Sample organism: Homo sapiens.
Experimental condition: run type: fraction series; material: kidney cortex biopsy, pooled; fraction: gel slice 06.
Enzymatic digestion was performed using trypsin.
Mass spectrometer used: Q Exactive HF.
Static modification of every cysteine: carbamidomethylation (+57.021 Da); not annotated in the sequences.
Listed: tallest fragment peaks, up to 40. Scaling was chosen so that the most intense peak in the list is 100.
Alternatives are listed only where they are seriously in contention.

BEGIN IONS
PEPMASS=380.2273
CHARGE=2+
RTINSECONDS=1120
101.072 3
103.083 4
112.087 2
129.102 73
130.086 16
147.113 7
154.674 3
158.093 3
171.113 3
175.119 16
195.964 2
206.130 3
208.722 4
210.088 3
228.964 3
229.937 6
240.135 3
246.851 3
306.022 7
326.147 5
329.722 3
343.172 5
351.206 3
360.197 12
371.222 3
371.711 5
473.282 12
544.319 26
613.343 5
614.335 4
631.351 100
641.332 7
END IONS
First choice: KSAIGQR (0.99)
Calculated mass: 758.4399 Da; Mass error: +0.2 ppm; Share of listed intensity explained: 55%; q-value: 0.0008; Organism: Homo sapiens; Order not shown by the fragments: G5-Q6
Ion assignments:
* 175.119 = y1 +R
* 360.197 = y3 +GQ
* 473.282 = y4 +I
* 544.319 = y5 +A
* 631.351 = y6 +S
* 158.093 = y1-NH3
* 343.172 = y3-NH3
* 613.343 = y6-H2O
* 371.222 = p-H2O²⁺
* 371.711 = p-NH3²⁺
* 171.113 = internal-IG
* 101.072 = immonium Q
* 112.087 = immonium R-NH3